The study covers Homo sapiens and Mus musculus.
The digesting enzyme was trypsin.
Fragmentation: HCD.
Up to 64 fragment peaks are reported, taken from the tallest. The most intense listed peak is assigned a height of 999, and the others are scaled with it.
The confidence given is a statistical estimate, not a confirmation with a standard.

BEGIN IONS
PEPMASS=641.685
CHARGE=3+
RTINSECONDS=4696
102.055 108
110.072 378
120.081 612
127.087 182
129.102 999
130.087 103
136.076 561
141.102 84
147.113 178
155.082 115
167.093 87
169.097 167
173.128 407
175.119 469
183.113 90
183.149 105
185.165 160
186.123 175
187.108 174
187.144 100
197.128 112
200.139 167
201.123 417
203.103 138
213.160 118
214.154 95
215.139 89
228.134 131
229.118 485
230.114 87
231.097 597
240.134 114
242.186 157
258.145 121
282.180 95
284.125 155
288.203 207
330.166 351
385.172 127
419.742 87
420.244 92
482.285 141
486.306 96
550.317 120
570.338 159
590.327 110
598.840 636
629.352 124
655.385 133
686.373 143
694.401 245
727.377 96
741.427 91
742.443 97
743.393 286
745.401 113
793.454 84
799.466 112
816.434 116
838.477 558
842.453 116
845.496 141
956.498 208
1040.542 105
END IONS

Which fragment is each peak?
Imm-F (120.081); b2 (229.118); y1 (175.119); a2 (201.123); Imm-H (110.072); y5 (743.393); y7 (956.498); y2 (288.203); internal PGE (284.125); y3 (482.285); internal PGET (385.172); y4 (629.352); Imm-E (102.055); y12++ (727.377)

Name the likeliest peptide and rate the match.
VELKPGETLNVNFH[Carbamidomethyl]LR
P(correct): 0.90

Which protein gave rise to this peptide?
Complement C3 (C3, Q2UVX4, Bos taurus), residues 461 to 476.

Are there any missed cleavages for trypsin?
Missed sites: 0.

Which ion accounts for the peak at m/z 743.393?
The ion observed at m/z 743.393 is y5. It represents the last 5 residues (NFHLR), charge 1+.

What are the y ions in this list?
y1, y2, y3, y4, y5, y7 and y12.